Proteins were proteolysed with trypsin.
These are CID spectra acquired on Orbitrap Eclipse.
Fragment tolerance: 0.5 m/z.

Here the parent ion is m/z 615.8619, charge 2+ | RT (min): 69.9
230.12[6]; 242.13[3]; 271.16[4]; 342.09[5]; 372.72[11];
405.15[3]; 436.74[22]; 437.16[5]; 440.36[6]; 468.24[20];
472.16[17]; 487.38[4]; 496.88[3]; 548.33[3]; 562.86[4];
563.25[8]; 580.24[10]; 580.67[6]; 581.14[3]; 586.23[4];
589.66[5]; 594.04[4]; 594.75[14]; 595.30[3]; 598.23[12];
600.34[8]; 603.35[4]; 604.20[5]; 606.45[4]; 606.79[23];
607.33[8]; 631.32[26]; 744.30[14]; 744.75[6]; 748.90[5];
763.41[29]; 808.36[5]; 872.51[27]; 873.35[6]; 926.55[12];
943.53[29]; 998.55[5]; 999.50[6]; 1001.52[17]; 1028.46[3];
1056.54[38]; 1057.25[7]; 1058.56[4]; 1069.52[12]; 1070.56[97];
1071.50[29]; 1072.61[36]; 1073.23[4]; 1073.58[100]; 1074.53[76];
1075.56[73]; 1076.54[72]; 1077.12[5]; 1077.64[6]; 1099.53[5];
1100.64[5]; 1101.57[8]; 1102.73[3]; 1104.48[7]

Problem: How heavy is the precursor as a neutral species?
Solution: The neutral mass is 1229.709 Da, from (m/z − 1.00728) × 2.

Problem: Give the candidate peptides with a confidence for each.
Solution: (+304.21)-YYIQALR
Assignment confidence: 0.99
Next best: none

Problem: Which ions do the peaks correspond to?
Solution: y2-NH3 271.16; y3-NH3 342.09; a1 440.36; b1 468.24; y4 487.38; y5 600.34; a2 603.35; p-H2O++ 606.79; b2 631.32; b3 744.30; y6 763.41; b4 872.51; b4 13C 873.35; b5-NH3 926.55; b5 943.53; b6 1056.54

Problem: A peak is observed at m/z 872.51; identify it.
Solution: m/z 872.51 is due to b4, that is, the first 4 residues (YYIQ), charge 1+.

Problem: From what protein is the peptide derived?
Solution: MFS transporter (J4032_35115, A0ABY3WTN9), residues 298 to 304 (other genes whose proteins hold it: 3).